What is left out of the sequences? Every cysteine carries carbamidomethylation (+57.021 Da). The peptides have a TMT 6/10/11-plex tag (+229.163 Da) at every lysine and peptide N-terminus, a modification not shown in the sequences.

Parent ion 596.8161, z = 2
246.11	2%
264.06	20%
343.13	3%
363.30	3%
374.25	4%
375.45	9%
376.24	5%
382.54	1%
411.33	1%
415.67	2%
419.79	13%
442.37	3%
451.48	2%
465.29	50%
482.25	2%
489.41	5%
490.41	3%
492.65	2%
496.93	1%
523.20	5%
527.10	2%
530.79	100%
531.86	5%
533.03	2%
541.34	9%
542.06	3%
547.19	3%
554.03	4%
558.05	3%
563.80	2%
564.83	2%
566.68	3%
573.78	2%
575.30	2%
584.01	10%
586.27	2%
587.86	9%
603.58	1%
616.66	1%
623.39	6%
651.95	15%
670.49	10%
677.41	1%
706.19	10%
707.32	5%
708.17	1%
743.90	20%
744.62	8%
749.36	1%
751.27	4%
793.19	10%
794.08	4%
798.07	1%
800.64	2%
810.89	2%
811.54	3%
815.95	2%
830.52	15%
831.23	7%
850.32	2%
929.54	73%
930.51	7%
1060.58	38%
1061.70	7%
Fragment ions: 264.06 = y2 +MN; 363.30 = y3 +V; 523.20 = y4 +C; 751.27 = y6 +VE; 343.13 = b1 +L; 442.37 = b2 +V; 541.34 = b3 +V; 670.49 = b4 +E; 830.52 = b5 +C; 929.54 = b6 +V; 1060.58 = b7 +M; 587.86 = parent-H2O²⁺; 930.51 = b6+i; 1061.70 = b7+i
Likeliest peptide: LVVECVMN
Confidence in the match: 99%
PTMs: only the fixed ones
Elemental formula: C48[13C]4H90N11[15N]O15S2
Calculated monoisotopic mass: 1191.6195 Da
Precursor mass error: -1.5 ppm
Share of listed intensity explained: 37%
Cleavages seen: 7 of 7
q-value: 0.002
Protein match: Fatty acid-binding protein 5 (FABP5, Q01469)
Residues: 116-123
Protein's organism: Homo sapiens

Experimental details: The sample material stems from Homo sapiens. Recorded for this sample: fraction: 5. Enzyme: trypsin. Which instrument and fragmentation? Orbitrap Fusion Lumos and CID. Fragments were measured at unit resolution, so match them within 0.5 m/z.